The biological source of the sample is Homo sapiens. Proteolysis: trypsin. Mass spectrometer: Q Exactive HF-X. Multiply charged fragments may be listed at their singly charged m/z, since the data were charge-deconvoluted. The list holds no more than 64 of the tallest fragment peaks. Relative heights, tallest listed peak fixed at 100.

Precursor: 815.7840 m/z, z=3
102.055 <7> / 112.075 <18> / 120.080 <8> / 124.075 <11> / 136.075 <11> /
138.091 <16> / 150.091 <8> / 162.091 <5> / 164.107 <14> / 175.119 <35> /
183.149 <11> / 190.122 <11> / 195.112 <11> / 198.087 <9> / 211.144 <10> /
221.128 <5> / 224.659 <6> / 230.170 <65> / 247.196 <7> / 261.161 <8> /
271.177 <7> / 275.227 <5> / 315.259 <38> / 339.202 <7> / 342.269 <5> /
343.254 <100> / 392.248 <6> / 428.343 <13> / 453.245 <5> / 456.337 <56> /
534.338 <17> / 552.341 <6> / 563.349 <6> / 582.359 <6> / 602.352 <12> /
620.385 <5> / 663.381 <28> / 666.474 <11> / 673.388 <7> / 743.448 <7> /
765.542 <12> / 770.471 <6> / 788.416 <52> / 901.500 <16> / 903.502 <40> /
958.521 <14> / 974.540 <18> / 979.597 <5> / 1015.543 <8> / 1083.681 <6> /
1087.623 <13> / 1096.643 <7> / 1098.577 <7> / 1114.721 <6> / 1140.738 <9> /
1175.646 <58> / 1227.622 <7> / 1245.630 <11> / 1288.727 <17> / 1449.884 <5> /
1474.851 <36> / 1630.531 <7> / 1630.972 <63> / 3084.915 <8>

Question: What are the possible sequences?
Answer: [+229.1629]-LMQADLGGTEILAPLQNIYR
Chance of being right: 99%
Alternatives: -

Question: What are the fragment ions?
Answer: imm E = 102.055; imm Y = 136.075; y1 = 175.119; cleaved tag = 230.170; a1 = 315.259; int(PLQ) = 339.202; b1 = 343.254; int(PLQN) = 453.245; b3 = 602.352; b4 = 673.388; b5 = 788.416; b6 = 901.500; y7 = 903.502; b7 = 958.521; y8 = 974.540; b8 = 1015.543; y9 = 1087.623; b9-18 = 1098.577; b10-18 = 1227.622; b10 = 1245.630

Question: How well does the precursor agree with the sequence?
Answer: The error is +0.1 ppm, given a calculated m/z of 815.7840.

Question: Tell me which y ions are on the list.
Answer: y1, y7, y8 and y9.

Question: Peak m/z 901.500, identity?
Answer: The ion at m/z 901.500 is b6, corresponding to the first 6 residues (LMQADL), charge 1+.

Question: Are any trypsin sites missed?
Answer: None were missed.